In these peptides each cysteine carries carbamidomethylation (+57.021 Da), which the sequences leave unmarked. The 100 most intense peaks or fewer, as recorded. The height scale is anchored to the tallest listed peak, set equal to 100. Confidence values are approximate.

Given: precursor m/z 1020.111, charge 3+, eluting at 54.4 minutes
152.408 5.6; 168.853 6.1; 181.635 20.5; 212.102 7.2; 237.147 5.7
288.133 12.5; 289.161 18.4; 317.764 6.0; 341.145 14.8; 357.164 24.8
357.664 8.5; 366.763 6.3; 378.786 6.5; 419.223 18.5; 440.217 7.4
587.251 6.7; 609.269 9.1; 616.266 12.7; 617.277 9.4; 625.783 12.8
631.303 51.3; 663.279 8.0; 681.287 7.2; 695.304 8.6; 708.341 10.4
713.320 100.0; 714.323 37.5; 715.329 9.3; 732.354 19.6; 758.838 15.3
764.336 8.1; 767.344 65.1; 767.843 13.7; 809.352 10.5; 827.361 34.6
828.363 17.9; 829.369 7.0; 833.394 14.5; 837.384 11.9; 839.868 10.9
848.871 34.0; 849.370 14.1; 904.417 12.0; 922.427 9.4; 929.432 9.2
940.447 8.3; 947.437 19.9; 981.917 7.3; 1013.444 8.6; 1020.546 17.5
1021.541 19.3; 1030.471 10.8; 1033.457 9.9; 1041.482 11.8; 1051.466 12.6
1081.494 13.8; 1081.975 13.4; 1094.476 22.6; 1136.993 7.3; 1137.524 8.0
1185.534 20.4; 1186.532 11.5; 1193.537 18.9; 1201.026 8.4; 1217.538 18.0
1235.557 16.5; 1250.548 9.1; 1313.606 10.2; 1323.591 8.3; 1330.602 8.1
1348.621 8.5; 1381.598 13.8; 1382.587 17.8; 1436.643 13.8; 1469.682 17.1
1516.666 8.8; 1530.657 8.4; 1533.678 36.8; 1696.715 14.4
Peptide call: HFFYIEAGNNGMFGCGAGSTINPPDDNR
Estimated confidence: secure
Lower-ranked matches: none
Modified residues: only the fixed ones; Bonds covered: 13 of 27; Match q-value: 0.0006; From protein: Alpha-mannosidase (AMS1, P22855); Protein positions: 169-196; Species: Saccharomyces cerevisiae; Neutral mass: 3057.311 Da; Order taken from the database: H1-I5, A7-N10, G14-C15, G16-A17, G18-T20, P24-D26, N27-R28
Peak identities: 289.161 [y2]; 616.266 [y5]; 713.320 [y6]; 357.164 [y6 2+]; 827.361 [y7]; 940.447 [y8]; 1185.534 [y11]; 1313.606 [y13]; 1530.657 [y15]; 708.341 [b5]; 837.384 [b6]; 1193.537 [b10]; 1250.548 [b11]; 625.783 [b11 2+]; 1381.598 [b12]; 695.304 [y6-H2O]; 809.352 [y7-H2O]; 922.427 [y8-H2O]; 947.437 [b8-H2O]; 357.664 [y6 2+ 13C]; 714.323 [y6 13C]; 715.329 [y6 13C2]; 828.363 [y7 13C]; 829.369 [y7 13C2]; 1186.532 [y11 13C]

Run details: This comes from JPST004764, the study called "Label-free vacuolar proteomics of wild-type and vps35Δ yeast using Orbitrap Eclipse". The biological source of the sample is Saccharomyces cerevisiae. Sample details: strain: BY4741; material: isolated vacuoles; genotype: vps35 deletion; time: stationary phase. Proteins were subjected to digestion with trypsin. Precursors were fragmented using HCD; instrument: Orbitrap Eclipse.